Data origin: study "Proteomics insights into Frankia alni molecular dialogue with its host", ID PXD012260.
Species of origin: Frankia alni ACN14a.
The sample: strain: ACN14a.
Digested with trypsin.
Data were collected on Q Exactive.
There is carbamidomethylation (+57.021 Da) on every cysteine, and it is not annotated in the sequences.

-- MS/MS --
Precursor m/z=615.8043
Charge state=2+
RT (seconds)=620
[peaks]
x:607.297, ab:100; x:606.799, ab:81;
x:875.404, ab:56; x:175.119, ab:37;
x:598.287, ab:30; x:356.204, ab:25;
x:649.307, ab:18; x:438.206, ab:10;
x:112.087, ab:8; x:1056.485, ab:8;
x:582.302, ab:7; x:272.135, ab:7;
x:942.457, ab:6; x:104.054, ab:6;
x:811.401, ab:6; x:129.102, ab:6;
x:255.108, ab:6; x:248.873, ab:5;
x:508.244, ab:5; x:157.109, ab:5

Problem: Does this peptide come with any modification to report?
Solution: No reportable modification.

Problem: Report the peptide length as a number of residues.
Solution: The peptide is 11 residues long.

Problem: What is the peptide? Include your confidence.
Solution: QARPEAASMNR
How sure: high, 99%
Other possibilities: none close

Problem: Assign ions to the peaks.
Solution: 104.054 -> immonium M, 112.087 -> immonium R-NH3, 157.109 -> y1-H2O, 175.119 -> y1, 272.135 -> y2-NH3, 356.204 -> b3, 438.206 -> y8^2+, 582.302 -> b5, 606.799 -> parent-H2O^2+, 607.297 -> parent-NH3^2+, 649.307 -> y6, 811.401 -> b8, 875.404 -> y8, 942.457 -> b9, 1056.485 -> b10

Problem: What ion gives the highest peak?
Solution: The peak at m/z 607.297 is the ion parent-NH3^2+, which here means the whole peptide after loss of ammonia.